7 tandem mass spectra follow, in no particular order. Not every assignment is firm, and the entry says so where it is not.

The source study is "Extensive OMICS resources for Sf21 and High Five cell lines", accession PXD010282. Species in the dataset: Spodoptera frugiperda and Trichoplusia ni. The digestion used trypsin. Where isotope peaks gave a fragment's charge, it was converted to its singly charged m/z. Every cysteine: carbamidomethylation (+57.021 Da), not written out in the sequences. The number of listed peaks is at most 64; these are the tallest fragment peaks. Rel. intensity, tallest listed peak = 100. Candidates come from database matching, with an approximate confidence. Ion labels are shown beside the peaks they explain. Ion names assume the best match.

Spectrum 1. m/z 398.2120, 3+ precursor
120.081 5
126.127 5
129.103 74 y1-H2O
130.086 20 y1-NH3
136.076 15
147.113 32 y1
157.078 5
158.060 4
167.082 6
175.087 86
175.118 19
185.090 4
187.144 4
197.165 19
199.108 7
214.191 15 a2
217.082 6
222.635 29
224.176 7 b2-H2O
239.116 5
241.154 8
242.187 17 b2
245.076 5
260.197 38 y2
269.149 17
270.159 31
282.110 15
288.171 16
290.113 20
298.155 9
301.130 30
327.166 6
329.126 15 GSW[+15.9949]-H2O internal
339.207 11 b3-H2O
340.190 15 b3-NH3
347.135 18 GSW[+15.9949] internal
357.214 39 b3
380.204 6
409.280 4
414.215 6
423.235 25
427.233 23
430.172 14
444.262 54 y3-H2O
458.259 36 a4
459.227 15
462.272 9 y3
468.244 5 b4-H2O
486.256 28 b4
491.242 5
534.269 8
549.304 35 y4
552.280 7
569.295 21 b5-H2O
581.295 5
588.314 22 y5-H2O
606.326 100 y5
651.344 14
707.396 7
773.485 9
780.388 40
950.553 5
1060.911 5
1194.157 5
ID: KIDETGSW[+15.9949]LK
Assignment confidence: likely

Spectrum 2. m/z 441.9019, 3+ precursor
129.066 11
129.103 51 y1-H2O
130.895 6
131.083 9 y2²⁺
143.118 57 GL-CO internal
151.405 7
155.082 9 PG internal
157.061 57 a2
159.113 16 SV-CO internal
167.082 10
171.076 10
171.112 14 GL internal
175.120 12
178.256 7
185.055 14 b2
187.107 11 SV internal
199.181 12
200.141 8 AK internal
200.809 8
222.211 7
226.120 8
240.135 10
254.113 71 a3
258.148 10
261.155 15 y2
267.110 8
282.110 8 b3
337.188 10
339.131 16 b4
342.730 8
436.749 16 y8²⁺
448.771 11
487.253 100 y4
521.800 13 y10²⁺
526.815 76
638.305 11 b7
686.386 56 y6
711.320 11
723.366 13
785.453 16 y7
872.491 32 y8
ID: D[-18.0106]SPGLSVAKPENK
Assignment confidence: possible
Other possibilities: DS[-18.0106]PGLSVAKPENK (unlikely)
Localization is not certain.
Protein match: Short/branched chain specific acyl-CoA dehydrogenase, mitochondrial (LOC113505313, A0A7E5WSI0)

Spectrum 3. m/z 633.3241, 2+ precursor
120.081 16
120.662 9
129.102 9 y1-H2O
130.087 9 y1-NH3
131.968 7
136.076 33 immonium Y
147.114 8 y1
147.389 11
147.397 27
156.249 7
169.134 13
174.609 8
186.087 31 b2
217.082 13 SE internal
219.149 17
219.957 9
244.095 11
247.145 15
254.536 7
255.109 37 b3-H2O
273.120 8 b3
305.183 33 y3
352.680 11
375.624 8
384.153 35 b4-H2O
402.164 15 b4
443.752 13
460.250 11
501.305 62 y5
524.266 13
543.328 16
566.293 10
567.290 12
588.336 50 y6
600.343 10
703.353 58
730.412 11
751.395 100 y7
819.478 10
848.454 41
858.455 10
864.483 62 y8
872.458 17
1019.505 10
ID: [+43.0058]-AASEIYSPVTGK
Assignment confidence: probable
Modifications: carbamylation on the N-terminus
Theoretical neutral mass: 1264.6299 Da
Precursor mass error: +2.9 ppm
Intensity explained: 55%
Protein match: Glycine cleavage system H protein (LOC113497827, A0A7E5VYH4)

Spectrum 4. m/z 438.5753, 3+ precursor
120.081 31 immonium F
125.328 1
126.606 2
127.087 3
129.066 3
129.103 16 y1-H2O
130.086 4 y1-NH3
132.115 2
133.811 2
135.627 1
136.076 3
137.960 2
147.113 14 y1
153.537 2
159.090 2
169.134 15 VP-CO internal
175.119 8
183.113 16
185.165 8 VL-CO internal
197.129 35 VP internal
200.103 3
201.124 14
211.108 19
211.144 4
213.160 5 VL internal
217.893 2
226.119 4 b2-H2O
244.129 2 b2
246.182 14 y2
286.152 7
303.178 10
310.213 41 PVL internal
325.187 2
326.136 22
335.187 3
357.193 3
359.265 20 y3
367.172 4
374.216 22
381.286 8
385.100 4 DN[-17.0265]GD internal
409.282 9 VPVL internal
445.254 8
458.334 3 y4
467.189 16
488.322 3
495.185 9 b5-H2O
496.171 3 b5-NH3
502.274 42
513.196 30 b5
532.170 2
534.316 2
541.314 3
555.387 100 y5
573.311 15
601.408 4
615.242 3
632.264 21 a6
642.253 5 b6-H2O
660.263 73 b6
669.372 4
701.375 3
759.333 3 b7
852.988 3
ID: KDN[-17.0265]GDFVPVLVK
Assignment confidence: likely

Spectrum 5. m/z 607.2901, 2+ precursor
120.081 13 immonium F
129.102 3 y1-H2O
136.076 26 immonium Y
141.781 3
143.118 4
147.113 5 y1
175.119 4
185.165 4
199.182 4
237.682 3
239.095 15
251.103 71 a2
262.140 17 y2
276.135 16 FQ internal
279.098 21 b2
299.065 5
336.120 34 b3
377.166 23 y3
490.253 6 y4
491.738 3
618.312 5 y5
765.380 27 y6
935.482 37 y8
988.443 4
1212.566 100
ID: DYGLFQIN[+0.9840]DK
Assignment confidence: confident
Modifications: deamidation on N8
Theoretical neutral mass: 1212.5663 Da
Precursor mass error: -0.5 ppm
Intensity explained: 67%

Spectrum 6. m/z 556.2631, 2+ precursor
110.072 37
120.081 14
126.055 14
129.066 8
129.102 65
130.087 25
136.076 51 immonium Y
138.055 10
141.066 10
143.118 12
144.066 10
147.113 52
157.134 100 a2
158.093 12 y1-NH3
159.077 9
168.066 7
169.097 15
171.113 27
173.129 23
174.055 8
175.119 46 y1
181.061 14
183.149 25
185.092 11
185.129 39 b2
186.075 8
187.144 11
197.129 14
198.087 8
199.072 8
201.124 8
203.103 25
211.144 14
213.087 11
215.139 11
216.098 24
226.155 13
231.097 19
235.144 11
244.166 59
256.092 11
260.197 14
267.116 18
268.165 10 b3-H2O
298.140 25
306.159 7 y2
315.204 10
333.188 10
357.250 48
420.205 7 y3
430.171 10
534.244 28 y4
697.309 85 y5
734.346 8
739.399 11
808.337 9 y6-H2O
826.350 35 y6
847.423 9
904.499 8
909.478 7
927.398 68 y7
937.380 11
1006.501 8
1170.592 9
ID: ALTEYNNMR
Assignment confidence: confident
Modifications: none
Theoretical neutral mass: 1110.5128 Da
Precursor mass error: -1.0 ppm
Intensity explained: 37%

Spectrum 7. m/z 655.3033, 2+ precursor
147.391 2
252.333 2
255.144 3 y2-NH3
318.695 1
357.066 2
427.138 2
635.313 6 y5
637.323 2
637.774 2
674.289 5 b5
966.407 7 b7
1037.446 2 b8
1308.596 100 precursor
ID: WRDTDYEAPR isolated at M+1
Assignment confidence: probable
Modifications: none
Theoretical neutral mass: 1307.5895 Da
Intensity explained: 91%